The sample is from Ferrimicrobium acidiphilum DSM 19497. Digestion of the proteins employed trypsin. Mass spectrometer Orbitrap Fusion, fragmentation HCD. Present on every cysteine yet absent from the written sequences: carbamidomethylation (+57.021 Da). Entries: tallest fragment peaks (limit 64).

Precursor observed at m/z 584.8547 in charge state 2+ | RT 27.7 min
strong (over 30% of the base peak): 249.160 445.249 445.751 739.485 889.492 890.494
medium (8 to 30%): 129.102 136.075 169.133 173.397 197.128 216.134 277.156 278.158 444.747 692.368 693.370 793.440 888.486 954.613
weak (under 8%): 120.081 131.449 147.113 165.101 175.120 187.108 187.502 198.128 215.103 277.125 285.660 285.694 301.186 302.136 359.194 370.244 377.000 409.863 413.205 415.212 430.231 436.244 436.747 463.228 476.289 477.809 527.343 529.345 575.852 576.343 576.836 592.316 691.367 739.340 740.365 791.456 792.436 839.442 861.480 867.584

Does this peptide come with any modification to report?
None to report.

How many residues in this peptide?
11 residues.

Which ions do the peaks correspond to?
175.120: y1 +R
529.345: y5
739.485: y7 +PL
370.244: y7++
867.584: y8 +K
954.613: y9 +S
477.809: y9++
527.343: y10++ +V
215.103: b2 +DV
302.136: b3 +S
430.231: b4 +K
413.205: b4-NH3
793.440: b8-NH3
187.108: a2
575.852: p-H2O++
576.343: p-NH3++

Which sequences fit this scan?
DVSKPLGLAIR
Posterior probability: 0.98
Alternatives: none